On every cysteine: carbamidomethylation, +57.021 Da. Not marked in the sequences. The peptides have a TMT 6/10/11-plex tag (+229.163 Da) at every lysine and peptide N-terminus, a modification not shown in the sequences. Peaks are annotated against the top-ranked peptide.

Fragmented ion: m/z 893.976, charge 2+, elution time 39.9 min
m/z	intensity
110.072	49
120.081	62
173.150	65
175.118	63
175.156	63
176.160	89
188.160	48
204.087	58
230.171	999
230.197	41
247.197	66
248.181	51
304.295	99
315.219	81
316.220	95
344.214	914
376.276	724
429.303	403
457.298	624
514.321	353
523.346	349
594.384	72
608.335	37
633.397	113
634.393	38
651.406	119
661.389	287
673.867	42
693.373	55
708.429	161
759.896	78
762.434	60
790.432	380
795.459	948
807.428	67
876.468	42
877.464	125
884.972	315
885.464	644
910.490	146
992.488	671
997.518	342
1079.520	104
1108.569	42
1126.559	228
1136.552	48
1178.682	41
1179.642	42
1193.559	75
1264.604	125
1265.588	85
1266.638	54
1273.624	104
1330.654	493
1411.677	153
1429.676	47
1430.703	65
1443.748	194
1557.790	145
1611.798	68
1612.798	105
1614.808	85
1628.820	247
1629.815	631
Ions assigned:
- immonium F, 120.08
- whole tag, 230.17
- a1, 316.22
- b1, 344.21
- y1, 376.28
- a2, 429.30
- b2, 457.30
- b3, 514.32
- y2, 523.35
- y3, 594.38
- y4-H2O, 633.40
- y4, 651.41
- b4, 661.39
- y5, 708.43
- a5, 762.43
- b5, 790.43
- y6, 795.46
- b6, 877.46
- precursor-H2O++, 884.97
- precursor-NH3++, 885.46
- y7, 910.49
- b7, 992.49
- y8, 997.52
- b8, 1079.52
- y9, 1126.56
- b9, 1136.55
- b10, 1193.56
- b11, 1264.60
- y10, 1273.62
- y11, 1330.65
- b12, 1411.68
- y12, 1443.75
Interpretation: NIGFESDSGGAFK (firm)
Mods: only the fixed ones | Intensity explained: 79% | Bond coverage: 12 of 12 | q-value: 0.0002 | Measured neutral mass: 1785.937 Da | Residues whose order the peaks leave open: none

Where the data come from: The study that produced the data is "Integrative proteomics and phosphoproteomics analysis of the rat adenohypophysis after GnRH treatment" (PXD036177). Organism: Rattus norvegicus. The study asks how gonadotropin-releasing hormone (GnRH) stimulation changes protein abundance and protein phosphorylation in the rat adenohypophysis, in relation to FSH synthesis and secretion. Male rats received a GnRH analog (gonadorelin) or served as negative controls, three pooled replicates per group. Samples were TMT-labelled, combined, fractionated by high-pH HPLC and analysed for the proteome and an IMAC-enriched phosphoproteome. Recorded for this sample: material: adenohypophysis; multiplexed conditions: negative control and GnRH (gonadorelin) treated. For digestion, trypsin was used. Which instrument and fragmentation? Q Exactive HF and HCD.